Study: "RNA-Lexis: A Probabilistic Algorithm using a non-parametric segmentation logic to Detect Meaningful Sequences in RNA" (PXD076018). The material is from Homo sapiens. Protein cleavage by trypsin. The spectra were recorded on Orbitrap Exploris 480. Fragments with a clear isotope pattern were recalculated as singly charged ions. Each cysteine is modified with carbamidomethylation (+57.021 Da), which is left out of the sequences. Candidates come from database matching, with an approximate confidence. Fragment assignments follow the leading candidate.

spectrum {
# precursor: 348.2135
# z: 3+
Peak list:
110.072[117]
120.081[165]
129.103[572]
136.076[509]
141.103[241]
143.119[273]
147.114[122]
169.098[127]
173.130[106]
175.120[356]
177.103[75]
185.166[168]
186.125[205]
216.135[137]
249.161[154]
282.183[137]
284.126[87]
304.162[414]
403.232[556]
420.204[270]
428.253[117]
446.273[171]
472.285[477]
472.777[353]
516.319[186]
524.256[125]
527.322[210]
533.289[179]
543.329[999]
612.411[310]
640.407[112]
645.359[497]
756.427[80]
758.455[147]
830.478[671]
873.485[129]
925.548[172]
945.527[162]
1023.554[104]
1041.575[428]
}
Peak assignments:
175.120 y1
403.232 y3
516.319 y4
428.253 b4
527.322 b5
640.407 b6
612.411 a6
Sequence: EKVAVLEVR
Match confidence: moderate
Other possibilities: KEVAVLEVR (very weak)
The order of two neighbouring residues is in doubt.
Precursor neutral mass: 1041.619 Da